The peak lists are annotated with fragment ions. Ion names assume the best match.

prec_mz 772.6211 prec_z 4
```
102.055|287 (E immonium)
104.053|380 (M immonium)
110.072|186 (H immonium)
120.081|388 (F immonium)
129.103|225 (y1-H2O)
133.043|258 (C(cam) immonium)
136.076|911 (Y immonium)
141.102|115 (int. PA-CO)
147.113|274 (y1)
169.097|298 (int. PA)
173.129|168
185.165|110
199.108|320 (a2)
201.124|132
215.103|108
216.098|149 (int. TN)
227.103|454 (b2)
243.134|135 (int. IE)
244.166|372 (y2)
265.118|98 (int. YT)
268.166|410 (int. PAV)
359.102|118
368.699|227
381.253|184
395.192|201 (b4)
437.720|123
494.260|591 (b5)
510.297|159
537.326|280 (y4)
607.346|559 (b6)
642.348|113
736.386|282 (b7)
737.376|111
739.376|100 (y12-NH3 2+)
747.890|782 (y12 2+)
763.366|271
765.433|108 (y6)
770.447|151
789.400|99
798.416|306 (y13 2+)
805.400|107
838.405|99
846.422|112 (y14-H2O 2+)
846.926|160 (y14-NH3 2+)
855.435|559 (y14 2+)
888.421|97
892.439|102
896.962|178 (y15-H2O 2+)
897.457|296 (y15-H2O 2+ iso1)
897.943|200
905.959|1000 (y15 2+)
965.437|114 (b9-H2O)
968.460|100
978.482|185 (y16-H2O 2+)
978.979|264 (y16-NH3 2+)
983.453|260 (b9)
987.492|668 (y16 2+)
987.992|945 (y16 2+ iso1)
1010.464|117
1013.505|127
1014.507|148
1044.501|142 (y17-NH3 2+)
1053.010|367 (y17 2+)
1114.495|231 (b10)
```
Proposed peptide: PEPAVIESC(cam)MYTNTPDEQFILDRHPK
ID confidence: 99%
Elemental formula: C135H207N35O44S2; Precursor mass error: +2.4 ppm; Share of listed intensity explained: 81%; Backbone bonds with an ion: 15 of 25; Protein: Peroxisomal sarcosine oxidase (PIPOX, Q9P0Z9); Species: Homo sapiens; Precursor neutral mass: 3086.455 Da

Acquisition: Organism of origin: Homo sapiens. Sample conditions: method: Q Exactive, LC-MS/MS. The digest was prepared with trypsin. Ion dissociation was performed by HCD.